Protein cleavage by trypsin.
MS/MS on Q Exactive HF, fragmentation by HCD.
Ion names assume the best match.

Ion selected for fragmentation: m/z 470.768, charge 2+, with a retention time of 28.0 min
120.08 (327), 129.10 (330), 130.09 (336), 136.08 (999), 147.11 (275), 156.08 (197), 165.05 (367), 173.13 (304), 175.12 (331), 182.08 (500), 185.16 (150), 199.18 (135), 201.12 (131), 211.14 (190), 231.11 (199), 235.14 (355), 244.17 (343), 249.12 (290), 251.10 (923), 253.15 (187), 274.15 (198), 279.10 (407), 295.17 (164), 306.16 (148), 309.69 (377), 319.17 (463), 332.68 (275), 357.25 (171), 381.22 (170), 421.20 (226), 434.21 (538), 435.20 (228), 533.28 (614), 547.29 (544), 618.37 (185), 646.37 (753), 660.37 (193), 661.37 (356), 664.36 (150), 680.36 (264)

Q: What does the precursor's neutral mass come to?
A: Mass (neutral) 939.521 Da, computed as (m/z − 1.00728) × 2.

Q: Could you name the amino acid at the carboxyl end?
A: Tyrosine (Y)

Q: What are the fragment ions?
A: y1+ = 182.08 | y2+ = 295.17 | b2+ = 211.14 | b5++ = 274.15 | b6+ = 646.37 | a6+ = 618.37 | int PAH = 306.16 | int PAHQV = 533.28 | immonium Y = 136.08

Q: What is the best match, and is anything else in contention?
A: IPAHQVLY
Probability correct: 95%

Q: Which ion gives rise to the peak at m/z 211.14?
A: m/z 211.14 corresponds to b2+, i.e. the first 2 residues (IP), charge 1+.

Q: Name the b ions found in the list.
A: b2, b5 and b6.